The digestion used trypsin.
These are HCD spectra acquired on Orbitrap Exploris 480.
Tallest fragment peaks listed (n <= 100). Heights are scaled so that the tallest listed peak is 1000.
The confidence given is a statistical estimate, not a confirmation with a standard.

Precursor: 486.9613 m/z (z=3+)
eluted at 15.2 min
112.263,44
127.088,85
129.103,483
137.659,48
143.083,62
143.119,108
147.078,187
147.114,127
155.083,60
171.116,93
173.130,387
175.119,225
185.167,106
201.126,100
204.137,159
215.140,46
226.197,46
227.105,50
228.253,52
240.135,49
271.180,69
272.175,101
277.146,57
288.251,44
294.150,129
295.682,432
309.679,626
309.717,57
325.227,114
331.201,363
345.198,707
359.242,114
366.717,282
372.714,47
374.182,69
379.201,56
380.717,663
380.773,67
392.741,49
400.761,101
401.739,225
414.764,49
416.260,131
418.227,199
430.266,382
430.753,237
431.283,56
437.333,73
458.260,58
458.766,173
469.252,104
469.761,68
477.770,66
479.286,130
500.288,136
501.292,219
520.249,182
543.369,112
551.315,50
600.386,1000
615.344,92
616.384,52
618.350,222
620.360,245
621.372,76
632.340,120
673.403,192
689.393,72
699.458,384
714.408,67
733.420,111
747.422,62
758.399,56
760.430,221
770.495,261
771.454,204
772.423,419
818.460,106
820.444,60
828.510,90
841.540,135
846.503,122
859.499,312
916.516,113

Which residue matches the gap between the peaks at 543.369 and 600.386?
The difference is 57.017, which corresponds to glycine (G), residue mass 57.021.

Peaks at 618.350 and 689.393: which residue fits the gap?
The residue matching the gap of 71.043 is alanine (A), residue mass 71.037.

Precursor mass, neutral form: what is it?
Take the m/z, subtract 1.00728, multiply what remains by 3, and you get 1457.862 Da.

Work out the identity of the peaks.
| m/z | ion |
|---|---|
| 175.119 | y1 |
| 359.242 | y3 |
| 543.369 | y5 |
| 600.386 | y6 |
| 699.458 | y7 |
| 770.495 | y8 |
| 841.540 | y9 |
| 616.384 | y12 2+ |
| 673.403 | y13 2+ |
| 618.350 | b5 |
| 309.679 | b5 2+ |
| 689.393 | b6 |
| 345.198 | b6 2+ |
| 760.430 | b7 |
| 380.717 | b7 2+ |
| 859.499 | b8 |
| 916.516 | b9 |
| 458.766 | b9 2+ |
| 271.180 | y2-NH3 |
| 143.083 | int AA |
| 143.119 | int AV-CO |
| 171.116 | int AV |

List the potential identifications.
LNRPHAAVGLAAIR - firm, 99%